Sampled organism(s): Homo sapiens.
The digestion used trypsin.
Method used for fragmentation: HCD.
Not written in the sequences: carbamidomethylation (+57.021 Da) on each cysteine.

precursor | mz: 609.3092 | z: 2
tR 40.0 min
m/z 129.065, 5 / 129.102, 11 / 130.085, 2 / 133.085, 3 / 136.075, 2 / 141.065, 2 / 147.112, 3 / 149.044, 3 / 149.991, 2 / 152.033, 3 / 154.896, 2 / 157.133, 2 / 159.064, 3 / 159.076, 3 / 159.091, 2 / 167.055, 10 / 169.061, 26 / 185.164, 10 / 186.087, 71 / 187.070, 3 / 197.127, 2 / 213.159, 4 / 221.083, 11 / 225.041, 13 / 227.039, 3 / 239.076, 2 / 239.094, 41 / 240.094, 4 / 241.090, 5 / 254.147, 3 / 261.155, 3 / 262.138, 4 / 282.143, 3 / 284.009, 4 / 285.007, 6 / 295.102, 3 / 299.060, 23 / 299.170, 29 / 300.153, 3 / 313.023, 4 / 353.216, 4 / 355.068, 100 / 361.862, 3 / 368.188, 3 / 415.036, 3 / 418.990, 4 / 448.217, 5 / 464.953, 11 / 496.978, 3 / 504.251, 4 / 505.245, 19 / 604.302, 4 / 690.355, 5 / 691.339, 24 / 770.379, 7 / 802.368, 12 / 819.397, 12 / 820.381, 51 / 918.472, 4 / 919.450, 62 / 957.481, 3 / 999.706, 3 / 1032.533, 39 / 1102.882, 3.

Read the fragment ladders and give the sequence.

Neutral mass 1216.604 Da (precursor m/z 609.3092, 2+).

The y ions, taken from the C-terminus, build up from water plus a proton (19.018):
y1 147.112: +128.094 = K
y2 262.138: +115.026 = perhaps D
y3 448.217: +186.079 = W
y ion 604.302: +156.085 = a gap that fits R, or G + V (order open)
y ion 691.339: +87.037 = S
y ion 820.381: +129.042 = E
y ion 919.450: +99.069 = V
y ion 1032.533: +113.083 = L/I
Gap between the last y ion and the whole peptide (MH+): 185.08 = a gap that fits A + N, or G + Q (order open)

b fragments, read from the N-terminus, starting with one proton (1.007):
b2 186.087: +185.080 = a gap that fits A + N, or G + Q (order open)
b3 299.170: +113.083 = L/I

The steps fix <185.080>LVES<156.085>W<115.026>K, where a mass stands for residues that they leave open. Mass does not tell L from I, so L stands for either.

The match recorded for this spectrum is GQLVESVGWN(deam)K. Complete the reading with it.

GQ weighs 185.080, for the gap of 185.080.
VG weighs 156.090, for the gap of 156.085.
N(deam) weighs 115.027, for the gap of 115.026.
Its calculated mass is 1216.609 Da, and the precursor gives 1216.604.

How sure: firm
Ions assigned: 147.112 y(1) | 262.138 y(2) | 448.217 y(3) | 604.302 y(5) | 691.339 y(6) | 820.381 y(7) | 919.450 y(8) | 1032.533 y(9) | 186.087 b(2) | 299.170 b(3) | 129.102 y(1)-H2O | 130.085 y(1)-NH3 | 802.368 y(7)-H2O | 169.061 b(2)-NH3 | 282.143 b(3)-NH3 | 185.164 int(LV-CO) | 213.159 int(LV) | 159.091 immonium W